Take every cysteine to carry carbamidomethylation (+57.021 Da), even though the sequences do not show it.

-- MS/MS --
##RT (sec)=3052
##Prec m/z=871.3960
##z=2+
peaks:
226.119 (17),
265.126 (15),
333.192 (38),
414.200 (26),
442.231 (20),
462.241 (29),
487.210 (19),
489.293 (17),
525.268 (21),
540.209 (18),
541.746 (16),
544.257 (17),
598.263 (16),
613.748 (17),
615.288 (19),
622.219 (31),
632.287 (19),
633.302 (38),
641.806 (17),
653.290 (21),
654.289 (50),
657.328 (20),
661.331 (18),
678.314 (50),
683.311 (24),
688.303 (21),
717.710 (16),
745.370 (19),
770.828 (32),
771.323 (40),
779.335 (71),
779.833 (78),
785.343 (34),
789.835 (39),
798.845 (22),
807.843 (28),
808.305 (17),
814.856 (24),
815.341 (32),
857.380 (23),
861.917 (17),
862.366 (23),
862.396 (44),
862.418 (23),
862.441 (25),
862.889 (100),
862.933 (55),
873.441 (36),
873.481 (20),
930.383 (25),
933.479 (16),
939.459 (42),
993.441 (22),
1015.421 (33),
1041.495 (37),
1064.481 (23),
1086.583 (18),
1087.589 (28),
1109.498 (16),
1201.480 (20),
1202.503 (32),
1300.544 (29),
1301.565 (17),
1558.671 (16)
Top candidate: IAQEVDASCLGNEWK, carrying a sodium ion in place of a proton (+21.982 Da) at an undetermined site (confidence 0.90)
From protein: 40S ribosomal protein S6 (BJG266_LOCUS12333, A0A814Y8U8)
Residues: 32-46
Measured neutral mass: 1740.777 Da
Labelled peaks:
333.192  y2 +WK
462.241  y3 +E
633.302  y5 +GN
993.441  y8 +SCL
1064.481  y9 +A
1201.480  y10 +D[Cation:Na]
1300.544  y11 +V
779.335  y13^2 +QE
814.856  y14^2 +A
442.231  b4
678.314  b6 +VD[Cation:Na]
1109.498  b10
615.288  y5-H2O
770.828  y13-NH3^2
862.396  precursor-H2O^2
862.889  precursor-NH3^2
414.200  int LGNE
771.323  y13-NH3^2 13C
779.833  y13^2 13C

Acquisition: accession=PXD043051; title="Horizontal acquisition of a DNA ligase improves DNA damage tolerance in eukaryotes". The sample originates from Adineta vaga. Protein digestion was performed with trypsin. Acquired on timsTOF Pro.